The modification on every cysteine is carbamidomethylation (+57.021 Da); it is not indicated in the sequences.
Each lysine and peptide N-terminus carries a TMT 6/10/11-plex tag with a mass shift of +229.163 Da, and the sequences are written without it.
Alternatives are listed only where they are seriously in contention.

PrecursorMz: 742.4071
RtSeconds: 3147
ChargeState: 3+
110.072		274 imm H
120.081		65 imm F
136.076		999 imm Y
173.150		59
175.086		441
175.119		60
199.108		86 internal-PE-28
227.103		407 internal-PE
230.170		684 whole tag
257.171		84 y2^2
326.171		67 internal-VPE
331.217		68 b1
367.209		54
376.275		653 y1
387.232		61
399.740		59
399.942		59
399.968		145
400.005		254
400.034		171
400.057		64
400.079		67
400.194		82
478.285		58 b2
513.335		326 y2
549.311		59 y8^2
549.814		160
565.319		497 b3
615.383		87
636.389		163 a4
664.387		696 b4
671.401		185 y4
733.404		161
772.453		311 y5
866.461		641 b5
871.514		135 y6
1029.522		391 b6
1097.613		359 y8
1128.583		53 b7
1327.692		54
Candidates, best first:
1. TFSVW(+15.99)YVPEVTGTHK 90%
Modifications: oxidation on W5 | Formula: C99[13C]8H159N21[15N]2O28 | Theoretical neutral mass: 2224.1934 Da | Precursor error: +2.7 ppm | Backbone bonds with an ion: 12 of 14 | Species: Rattus norvegicus | Residues whose order the peaks leave open: P8-E9, G12-T13

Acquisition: The specimen is from Rattus norvegicus. Protein digestion was performed with trypsin. MS2 spectra: HCD, acquired on Q Exactive.